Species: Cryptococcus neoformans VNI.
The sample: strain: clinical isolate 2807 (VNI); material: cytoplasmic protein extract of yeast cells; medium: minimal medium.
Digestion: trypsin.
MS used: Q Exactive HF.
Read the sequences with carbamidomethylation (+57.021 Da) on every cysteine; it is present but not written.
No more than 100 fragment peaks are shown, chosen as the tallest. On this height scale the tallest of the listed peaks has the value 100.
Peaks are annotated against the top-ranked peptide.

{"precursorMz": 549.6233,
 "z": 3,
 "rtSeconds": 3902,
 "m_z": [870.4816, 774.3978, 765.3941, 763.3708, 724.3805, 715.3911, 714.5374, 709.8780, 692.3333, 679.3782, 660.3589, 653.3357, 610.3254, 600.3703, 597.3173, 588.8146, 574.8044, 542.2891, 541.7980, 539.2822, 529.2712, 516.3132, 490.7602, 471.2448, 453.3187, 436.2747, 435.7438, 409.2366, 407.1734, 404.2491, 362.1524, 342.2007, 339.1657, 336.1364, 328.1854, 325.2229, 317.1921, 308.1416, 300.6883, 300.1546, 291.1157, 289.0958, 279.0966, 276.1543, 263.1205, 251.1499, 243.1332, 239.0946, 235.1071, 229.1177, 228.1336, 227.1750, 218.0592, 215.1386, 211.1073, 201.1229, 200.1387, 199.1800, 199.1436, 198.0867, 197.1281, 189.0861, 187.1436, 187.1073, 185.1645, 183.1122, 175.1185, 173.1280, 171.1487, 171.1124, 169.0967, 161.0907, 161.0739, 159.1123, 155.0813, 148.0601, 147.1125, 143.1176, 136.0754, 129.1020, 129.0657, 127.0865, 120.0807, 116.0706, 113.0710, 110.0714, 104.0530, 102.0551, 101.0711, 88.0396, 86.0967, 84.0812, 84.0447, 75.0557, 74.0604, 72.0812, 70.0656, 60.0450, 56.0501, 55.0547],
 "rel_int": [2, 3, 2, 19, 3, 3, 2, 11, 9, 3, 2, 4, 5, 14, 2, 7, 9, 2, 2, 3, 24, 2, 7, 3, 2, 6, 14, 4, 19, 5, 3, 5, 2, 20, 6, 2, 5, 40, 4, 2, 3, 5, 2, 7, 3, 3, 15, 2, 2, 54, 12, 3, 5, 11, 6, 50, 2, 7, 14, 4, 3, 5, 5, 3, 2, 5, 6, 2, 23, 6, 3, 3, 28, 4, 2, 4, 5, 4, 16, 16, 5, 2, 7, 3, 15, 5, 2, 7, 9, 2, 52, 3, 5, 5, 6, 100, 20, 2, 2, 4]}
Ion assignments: 70.0656 P immonium; 72.0812 V immonium; 84.0447 E-H2O immonium; 84.0812 K-NH3 immonium; 86.0967 L/I immonium; 88.0396 D immonium; 101.0711 Q immonium; 102.0551 E immonium; 136.0754 Y immonium; 148.0601 y1; 197.1281 internal-PV; 200.1387 internal-VQ-CO; 201.1229 a2; 211.1073 b2-H2O; 215.1386 internal-EI-CO; 228.1336 internal-VQ; 229.1177 b2; 235.1071 internal-AY; 243.1332 internal-EI; 276.1543 y2; 279.0966 internal-YD; 300.6883 y5++; 325.2229 internal-PVK; 342.2007 b3; 404.2491 y3; 453.3187 internal-PVKK; 471.2448 b4; 539.2822 y9++; 588.8146 y10++; 600.3703 y5; 653.3357 y11++; 709.8780 y12++; 715.3911 y6; 765.3941 y13-H2O++; 774.3978 y13++
Assignment: VEIEVQAYDPVKKE
Estimated probability: 90%
Also possible: none found
Molecular formula: C74H119N17O25; Calculated monoisotopic mass: 1645.8563 Da; Intensity explained: 50%; Cleavages seen: 10 of 13; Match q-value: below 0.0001; Species: Cryptococcus neoformans; Stretches of unproven order: Q6-Y8, P10-V11